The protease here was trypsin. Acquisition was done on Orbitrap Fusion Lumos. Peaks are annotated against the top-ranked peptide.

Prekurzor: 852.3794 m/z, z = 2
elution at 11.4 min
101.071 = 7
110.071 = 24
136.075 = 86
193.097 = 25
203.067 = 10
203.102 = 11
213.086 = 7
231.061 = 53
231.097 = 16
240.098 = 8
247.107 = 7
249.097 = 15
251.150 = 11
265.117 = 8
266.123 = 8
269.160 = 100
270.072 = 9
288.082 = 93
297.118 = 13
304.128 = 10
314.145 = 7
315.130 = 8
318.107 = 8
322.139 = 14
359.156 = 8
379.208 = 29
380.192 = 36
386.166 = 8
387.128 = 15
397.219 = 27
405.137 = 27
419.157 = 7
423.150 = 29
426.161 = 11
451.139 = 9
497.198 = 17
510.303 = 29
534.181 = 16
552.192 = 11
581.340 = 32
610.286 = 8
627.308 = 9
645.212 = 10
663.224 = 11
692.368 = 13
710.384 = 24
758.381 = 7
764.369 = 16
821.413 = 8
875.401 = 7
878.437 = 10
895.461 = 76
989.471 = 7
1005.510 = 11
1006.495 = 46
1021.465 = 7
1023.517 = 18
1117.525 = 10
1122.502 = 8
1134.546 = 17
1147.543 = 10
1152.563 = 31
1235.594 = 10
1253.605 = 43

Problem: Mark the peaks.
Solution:
| m/z | ion |
|---|---|
| 269.16 | y2 |
| 397.22 | y3 |
| 510.30 | y4 |
| 581.34 | y5 |
| 710.38 | y6 |
| 895.46 | y8 |
| 1023.52 | y9 |
| 1152.56 | y10 |
| 1253.61 | y11 |
| 627.31 | y11++ |
| 231.06 | b2 |
| 288.08 | b3 |
| 552.19 | b5 |
| 251.15 | y2-H2O |
| 379.21 | y3-H2O |
| 380.19 | y3-NH3 |
| 692.37 | y6-H2O |
| 821.41 | y7-NH3 |
| 878.44 | y8-NH3 |
| 1005.51 | y9-H2O |
| 1006.50 | y9-NH3 |
| 1134.55 | y10-H2O |
| 1235.59 | y11-H2O |
| 270.07 | b3-H2O |
| 534.18 | b5-H2O |
| 663.22 | b6-H2O |
| 203.07 | a2 |
| 203.10 | TE-CO internal |
| 213.09 | TE-H2O internal |
| 231.10 | TE internal |
| 247.11 | YT-H2O internal |
| 265.12 | YT internal |
| 266.12 | QH internal |
| 297.12 | EQG-H2O internal |
| 304.13 | GYT-H2O internal |
| 314.15 | QGQ internal |
| 315.13 | EQG internal |
| 322.14 | GYT internal |
| 359.16 | TEQ internal |
| 386.17 | GQEA internal |
| 101.07 | imm(Q) |
| 110.07 | imm(H) |
| 136.08 | imm(Y) |

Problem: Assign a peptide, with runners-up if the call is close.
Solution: DDGYTEQGQEALQHL (secure)

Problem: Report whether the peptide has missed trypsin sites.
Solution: No.

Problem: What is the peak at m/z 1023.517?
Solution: You are looking at y9 at m/z 1023.517, which corresponds to the last 9 residues (QGQEALQHL), charge 1+.